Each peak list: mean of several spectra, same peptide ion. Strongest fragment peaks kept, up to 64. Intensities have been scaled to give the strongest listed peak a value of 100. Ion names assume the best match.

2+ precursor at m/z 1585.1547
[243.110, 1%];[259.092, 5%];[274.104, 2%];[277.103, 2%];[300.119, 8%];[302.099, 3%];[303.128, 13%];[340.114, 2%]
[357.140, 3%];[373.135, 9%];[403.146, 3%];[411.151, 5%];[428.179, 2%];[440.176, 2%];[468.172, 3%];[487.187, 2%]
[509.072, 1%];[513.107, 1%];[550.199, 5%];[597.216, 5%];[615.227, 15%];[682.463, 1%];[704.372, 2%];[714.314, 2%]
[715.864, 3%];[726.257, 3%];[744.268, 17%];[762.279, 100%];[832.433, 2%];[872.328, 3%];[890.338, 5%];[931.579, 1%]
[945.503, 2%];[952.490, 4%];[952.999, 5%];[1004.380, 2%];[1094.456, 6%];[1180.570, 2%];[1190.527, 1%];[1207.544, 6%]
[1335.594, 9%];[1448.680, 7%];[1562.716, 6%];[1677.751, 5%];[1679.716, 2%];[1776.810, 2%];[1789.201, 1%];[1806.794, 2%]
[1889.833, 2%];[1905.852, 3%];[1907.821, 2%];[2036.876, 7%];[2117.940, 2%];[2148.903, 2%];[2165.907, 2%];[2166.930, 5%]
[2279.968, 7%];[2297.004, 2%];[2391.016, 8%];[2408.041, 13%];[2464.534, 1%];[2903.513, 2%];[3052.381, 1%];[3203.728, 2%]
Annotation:
  277.103 y2 +EE
  550.199 y5 +SGE
  762.279 y7 +PD
  890.338 y8 +Q
  1004.380 y9 +N
  302.099 b3 +DGE
  373.135 b4 +A
  714.314 b7 +MPI
  1094.456 b10 +ENH
  1207.544 b11 +L
  1335.594 b12 +Q
  1448.680 b13 +L
  1562.716 b14 +N
  1677.751 b15 +D
  1806.794 b16 +E
  1907.821 b17 +T
  2036.876 b18 +E
  2165.907 b19 +E
  2279.968 b20 +N
  2408.041 b21 +Q
  259.092 y2-H2O
  744.268 y7-H2O
  872.328 y8-H2O
  1190.527 b11-NH3
  1889.833 b17-H2O
  2148.903 b19-NH3
  2391.016 b21-NH3
  274.104 a3
  243.110 int NQ
  300.119 int PDS
  357.140 int PDSG
  403.146 int SGEE
  428.179 int QPDS
  615.227 int PDSGEE
  704.372 int PIENHL
  2166.930 b19 isotope
Plausible peptides:
1) DGEAMPIENHLQLNDETEENQPDSGEEE [0.99]
Modified residues: none
Calculated mass: 3168.2949 Da
Share of listed intensity explained: 79%
Bond coverage: 17 of 27
Order taken from the database: D1-E3, M5-I7, E8-H10, P22-D23, S24-E26

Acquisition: Taxon: Escherichia coli. Which fragmentation method? HCD.